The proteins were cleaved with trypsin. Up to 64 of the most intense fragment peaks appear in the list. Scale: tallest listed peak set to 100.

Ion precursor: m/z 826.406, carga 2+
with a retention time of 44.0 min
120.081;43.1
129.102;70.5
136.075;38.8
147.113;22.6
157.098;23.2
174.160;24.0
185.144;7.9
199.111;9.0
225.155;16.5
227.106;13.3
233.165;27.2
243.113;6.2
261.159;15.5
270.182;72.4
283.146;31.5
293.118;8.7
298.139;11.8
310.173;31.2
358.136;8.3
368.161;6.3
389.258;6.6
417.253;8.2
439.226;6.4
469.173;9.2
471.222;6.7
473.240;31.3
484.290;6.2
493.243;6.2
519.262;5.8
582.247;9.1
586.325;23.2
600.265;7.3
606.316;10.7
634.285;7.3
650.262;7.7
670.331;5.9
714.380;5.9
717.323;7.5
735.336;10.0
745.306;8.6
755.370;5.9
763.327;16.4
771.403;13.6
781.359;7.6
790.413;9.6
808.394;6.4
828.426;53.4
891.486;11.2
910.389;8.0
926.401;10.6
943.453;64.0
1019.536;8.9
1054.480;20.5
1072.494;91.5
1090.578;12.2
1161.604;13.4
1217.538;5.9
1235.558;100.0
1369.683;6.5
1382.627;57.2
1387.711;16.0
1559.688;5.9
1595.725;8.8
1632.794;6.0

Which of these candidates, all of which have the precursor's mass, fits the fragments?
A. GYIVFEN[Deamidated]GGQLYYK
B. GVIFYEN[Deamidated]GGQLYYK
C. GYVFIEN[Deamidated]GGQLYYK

Answer: B (GVIFYEN[Deamidated]GGQLYYK).

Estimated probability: 0.99
Explained peaks:
120.081 immonium F
129.102 a2+
136.075 immonium Y
147.113 y1+
157.098 b2+
233.165 internal-IF-CO
261.159 internal-IF
270.182 b3+
310.173 y2+
358.136 internal-N[Deamidated]GGQ
389.258 a4+
417.253 b4+
473.240 y3+
586.325 y4+
714.380 y5+
771.403 y6+
828.426 y7+
943.453 y8+
1054.480 y9-H2O+
1072.494 y9+
1217.538 y10-H2O+
1235.558 y10+
1382.627 y11+